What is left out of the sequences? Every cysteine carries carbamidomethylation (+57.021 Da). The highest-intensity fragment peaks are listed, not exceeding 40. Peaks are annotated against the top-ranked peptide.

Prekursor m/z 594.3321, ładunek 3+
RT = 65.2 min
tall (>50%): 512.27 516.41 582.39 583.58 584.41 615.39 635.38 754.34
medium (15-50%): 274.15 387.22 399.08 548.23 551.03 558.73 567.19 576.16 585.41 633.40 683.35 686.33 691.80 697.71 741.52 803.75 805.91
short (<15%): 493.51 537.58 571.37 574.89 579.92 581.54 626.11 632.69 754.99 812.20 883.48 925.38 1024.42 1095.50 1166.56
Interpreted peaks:
  274.15 y2
  387.22 y3
  399.08 b4
  512.27 b5
  516.41 y4
  548.23 b12++
  574.89 b13-H2O++
  583.58 b13++ or b6
  615.39 y5
  633.40 b14++
  635.38 y13++
  686.33 y6
  691.80 y14++
  697.71 b15++
  741.52 y15++
  754.34 b16++
  803.75 b17++
  805.91 y16++
  1024.42 b11
  1095.50 b12
  1166.56 b13
Interpretation: VAEVIAPTADGAAVELVR
ID confidence: confident, 99%
Runners-up: n/a
PTMs: none | Monoisotopic mass: 1779.9731 Da | Precursor mass error: +0.8 ppm | Intensity explained: 68% | Bonds covered: 11 of 17 | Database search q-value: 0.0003 | From protein: RIMS binding protein 2 (Rimbp2, D4A2L1) | Organism: Rattus norvegicus | Order not fixed by the main ion series: V1-A2, A6-G11

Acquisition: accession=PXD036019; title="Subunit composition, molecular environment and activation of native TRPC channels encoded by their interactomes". The study covers Mus musculus and Rattus norvegicus. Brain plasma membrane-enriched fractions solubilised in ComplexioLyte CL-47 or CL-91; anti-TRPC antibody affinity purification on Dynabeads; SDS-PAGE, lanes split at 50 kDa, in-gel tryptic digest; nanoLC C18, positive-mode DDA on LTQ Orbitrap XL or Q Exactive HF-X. Sample details: material: brain plasma membrane-enriched fraction; extract: solubilised in ComplexioLyte CL-91. Protein digestion was performed with trypsin. Fragment masses are of low resolution, good to about 0.5 m/z.